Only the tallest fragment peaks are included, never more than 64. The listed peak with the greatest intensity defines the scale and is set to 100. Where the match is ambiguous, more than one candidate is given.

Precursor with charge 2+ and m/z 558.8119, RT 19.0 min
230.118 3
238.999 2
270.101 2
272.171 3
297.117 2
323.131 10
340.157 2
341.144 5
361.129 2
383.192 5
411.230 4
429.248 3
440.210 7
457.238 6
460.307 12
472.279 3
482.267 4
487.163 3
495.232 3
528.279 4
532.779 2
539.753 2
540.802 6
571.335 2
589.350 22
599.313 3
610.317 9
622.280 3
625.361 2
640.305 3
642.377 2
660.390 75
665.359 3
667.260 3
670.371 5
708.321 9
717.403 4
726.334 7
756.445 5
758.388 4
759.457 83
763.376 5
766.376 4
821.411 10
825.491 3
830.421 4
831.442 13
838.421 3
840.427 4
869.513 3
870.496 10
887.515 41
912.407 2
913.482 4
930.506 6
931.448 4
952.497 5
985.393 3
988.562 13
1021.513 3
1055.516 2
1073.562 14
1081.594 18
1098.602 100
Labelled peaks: [(460.307, "y4"), (589.350, "y5 +E"), (660.390, "y6 +A"), (759.457, "y7 +V"), (887.515, "y8 +Q"), (988.562, "y9 +T"), (457.238, "b4"), (528.279, "b5 +A"), (642.377, "y6-H2O"), (869.513, "y8-H2O"), (870.496, "y8-NH3"), (340.157, "b3-H2O"), (341.144, "b3-NH3"), (440.210, "b4-NH3"), (726.334, "b7-H2O"), (952.497, "b9-H2O")]
Top candidate: QTQVAESILK - 99%
Mods: none; Formula: C48H85N13O17; Monoisotopic mass: 1115.6186 Da; Mass error: -8.4 ppm; Matched intensity: 49%; Bond coverage: 6 of 9; Protein match: sphinganine-1-phosphate aldolase (PDIGIT_LOCUS12301, A0A9W4XP37); Residues: 90-99

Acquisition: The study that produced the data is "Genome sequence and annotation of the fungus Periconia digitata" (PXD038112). Organism: Periconia digitata. Conditions of this sample: strain: Y3 (CNCM I-4278); material: mycelium. Proteins were subjected to digestion with trypsin. Instrument used: timsTOF Pro.